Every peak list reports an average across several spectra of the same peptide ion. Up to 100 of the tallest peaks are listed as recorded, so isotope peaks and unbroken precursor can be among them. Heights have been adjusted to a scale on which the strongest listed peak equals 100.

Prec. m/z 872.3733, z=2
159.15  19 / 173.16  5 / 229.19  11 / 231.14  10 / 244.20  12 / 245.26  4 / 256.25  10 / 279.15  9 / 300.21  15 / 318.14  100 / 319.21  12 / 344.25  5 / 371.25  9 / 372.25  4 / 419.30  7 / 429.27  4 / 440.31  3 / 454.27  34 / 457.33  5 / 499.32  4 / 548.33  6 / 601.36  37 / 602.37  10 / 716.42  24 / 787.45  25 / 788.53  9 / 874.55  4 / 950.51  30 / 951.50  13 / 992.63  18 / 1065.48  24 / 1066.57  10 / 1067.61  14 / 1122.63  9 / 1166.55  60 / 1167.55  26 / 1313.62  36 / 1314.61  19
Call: MADLFTDYADFC(+57.02)FK
Confidence: confident, 99%
PTMs: carbamidomethylation on C12
Monoisotopic mass: 1742.7320 Da
Bonds covered: 9 of 13
Order not fixed by the main ion series: M1-D3, C12-K14
Interpreted peaks: 318.14 -> b3; 1166.55 -> y9; 601.36 -> y4; 1313.62 -> y10; 454.27 -> y3; 950.51 -> y7; 1167.55 -> y9+i; 787.45 -> y6; 1065.48 -> y8; 716.42 -> y5; 1314.61 -> y10+i; 300.21 -> b3-H2O; 951.50 -> y7+i; 1066.57 -> y8+i; 602.37 -> y4+i; 788.53 -> y6+i

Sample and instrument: Source species: Zea mays. Fragmentation technique: HCD. Fragment tolerance: 0.5 m/z.